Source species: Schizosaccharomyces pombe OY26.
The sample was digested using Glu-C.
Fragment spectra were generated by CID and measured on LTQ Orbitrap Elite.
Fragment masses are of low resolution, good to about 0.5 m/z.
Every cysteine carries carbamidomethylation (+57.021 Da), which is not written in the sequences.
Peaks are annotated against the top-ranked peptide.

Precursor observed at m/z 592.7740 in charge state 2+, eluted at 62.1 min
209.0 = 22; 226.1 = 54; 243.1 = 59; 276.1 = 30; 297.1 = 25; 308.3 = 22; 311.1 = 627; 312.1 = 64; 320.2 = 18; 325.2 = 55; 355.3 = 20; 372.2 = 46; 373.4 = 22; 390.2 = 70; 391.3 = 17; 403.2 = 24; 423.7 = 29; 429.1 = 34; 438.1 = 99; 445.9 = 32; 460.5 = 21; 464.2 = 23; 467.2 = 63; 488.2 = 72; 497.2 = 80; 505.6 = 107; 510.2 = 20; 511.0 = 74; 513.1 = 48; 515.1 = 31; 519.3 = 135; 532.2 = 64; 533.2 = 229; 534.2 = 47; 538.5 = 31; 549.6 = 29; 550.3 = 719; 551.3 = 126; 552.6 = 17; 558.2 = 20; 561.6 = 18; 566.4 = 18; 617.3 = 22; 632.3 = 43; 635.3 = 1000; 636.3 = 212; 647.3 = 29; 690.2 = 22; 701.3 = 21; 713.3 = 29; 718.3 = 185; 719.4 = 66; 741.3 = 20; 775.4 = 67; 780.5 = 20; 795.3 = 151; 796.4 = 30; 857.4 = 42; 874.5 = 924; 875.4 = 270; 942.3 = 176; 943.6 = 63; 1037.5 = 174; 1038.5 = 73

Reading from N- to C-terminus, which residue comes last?
E, glutamate.

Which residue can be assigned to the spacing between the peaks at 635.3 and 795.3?
The two peaks differ by 160.0; this matches cysteine (C) with carbamidomethylation, residue mass 160.0.

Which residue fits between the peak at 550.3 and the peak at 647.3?
The two peaks differ by 97.0; this matches proline (P), residue mass 97.1.

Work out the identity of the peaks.
311.1 = y2 +YE, 467.2 = y4 +GV, 635.3 = y6 +PA, 795.3 = y7 +C, 942.3 = y8 +F, 243.1 = b2 +NK, 390.2 = b3 +F, 550.3 = b4 +C, 647.3 = b5 +P, 718.3 = b6 +A, 775.4 = b7 +G, 874.5 = b8 +V, 1037.5 = b9 +Y, 519.3 = b9^2, 617.3 = y6-H2O, 226.1 = b2-NH3, 372.2 = b3-H2O, 532.2 = b4-H2O, 533.2 = b4-NH3, 701.3 = b6-NH3, 857.4 = b8-NH3, 391.3 = b3 13C, 534.2 = b4-NH3 13C, 551.3 = b4 13C, 636.3 = y6 13C, 719.4 = b6 13C, 796.4 = y7 13C, 875.4 = b8 13C, 1038.5 = b9 13C

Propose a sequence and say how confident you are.
NKFCPAGVYE
Est. probability: 0.99

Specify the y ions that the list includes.
y2, y4, y6, y7 and y8.